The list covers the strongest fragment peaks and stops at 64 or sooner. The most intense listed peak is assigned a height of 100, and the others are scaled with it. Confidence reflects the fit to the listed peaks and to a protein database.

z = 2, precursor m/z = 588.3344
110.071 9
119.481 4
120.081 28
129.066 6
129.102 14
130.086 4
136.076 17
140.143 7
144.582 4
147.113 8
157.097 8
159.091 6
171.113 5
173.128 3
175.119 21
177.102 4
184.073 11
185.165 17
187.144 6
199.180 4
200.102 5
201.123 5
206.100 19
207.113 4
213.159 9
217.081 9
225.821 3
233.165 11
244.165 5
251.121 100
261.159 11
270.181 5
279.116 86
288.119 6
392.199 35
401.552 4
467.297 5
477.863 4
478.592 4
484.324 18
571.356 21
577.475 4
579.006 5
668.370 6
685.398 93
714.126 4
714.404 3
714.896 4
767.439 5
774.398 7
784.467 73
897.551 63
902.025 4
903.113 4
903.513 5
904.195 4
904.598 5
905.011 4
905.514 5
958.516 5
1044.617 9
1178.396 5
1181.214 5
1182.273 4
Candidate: MFLVNSPIVR
Estimated probability: 99%
Monoisotopic mass: 1174.6533 Da; Intensity explained: 70%; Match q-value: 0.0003; Taxon: Phaffia rhodozyma; Order taken from the database: P7-V9
Labelled peaks:
| m/z | ion |
|---|---|
| 251.12 | a2 |
| 685.40 | y6 |
| 279.12 | b2 |
| 784.47 | y7 |
| 897.55 | y8 |
| 392.20 | b3 |
| 120.08 | F immonium |
| 175.12 | y1 |
| 571.36 | y5 |
| 484.32 | y4 |
| 185.17 | int. LV-CO |
| 233.17 | int. FL-CO |
| 261.16 | int. FL |
| 1044.62 | y9 |
| 213.16 | int. LV |
| 668.37 | y6-NH3 |
| 467.30 | y4-NH3 |
| 767.44 | y7-NH3 |

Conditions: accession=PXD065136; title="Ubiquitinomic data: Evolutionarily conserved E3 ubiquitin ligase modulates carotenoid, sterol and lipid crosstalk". The origin of the sample is Phaffia rhodozyma. Sample details: strain: CBS 6938; material: cells; time: 12 h culture; extract: K-ε-GG ubiquitin remnant peptide enrichment. Enzyme used for proteolysis: trypsin. Data were collected with HCD fragmentation on Q Exactive HF-X.